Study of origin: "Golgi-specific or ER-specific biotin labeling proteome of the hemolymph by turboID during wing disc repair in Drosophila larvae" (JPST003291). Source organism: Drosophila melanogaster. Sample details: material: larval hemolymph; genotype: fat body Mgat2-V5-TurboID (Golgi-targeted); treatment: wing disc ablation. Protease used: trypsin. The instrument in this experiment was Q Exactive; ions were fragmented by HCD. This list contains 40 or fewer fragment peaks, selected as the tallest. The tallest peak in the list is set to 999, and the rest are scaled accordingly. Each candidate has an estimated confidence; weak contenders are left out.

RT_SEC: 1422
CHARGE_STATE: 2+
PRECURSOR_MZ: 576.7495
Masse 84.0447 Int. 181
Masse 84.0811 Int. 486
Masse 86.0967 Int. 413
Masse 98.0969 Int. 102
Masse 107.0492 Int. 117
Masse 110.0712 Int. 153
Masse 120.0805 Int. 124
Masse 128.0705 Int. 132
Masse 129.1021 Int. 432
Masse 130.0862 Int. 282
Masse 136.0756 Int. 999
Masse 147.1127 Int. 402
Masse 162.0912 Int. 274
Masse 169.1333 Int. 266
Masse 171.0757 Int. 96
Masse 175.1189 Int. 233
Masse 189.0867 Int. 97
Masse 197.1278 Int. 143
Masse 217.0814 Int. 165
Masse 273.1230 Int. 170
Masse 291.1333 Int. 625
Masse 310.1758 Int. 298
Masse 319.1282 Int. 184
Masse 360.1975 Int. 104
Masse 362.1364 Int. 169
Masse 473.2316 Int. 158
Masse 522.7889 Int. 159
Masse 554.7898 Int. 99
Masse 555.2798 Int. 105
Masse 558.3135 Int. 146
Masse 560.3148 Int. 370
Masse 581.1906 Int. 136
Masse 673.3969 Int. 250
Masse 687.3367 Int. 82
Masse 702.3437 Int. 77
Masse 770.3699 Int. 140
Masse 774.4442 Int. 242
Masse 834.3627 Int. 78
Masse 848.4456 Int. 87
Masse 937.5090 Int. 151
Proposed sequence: (+26.02)-EYM(+15.99)DVYYK, 90%
PTMs: an acetaldehyde adduct on the N-terminus and oxidation on M3
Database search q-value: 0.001
Protein's organism: Drosophila melanogaster
Stretches of unproven order: E1-Y2, V5-Y6
Matched peaks:
mz,ion
147.1127,y1
310.1758,y2
687.3367,y5
834.3627,y6
319.1282,b2
581.1906,b4
129.1021,y1-H2O
130.0862,y1-NH3
555.2798,y4-NH3
770.3699,y6-CH4SO
128.0705,a1
291.1333,a2
362.1364,M(+15.99)DV internal
84.0447,imm. E-H2O
84.0811,imm. K-NH3
136.0756,imm. Y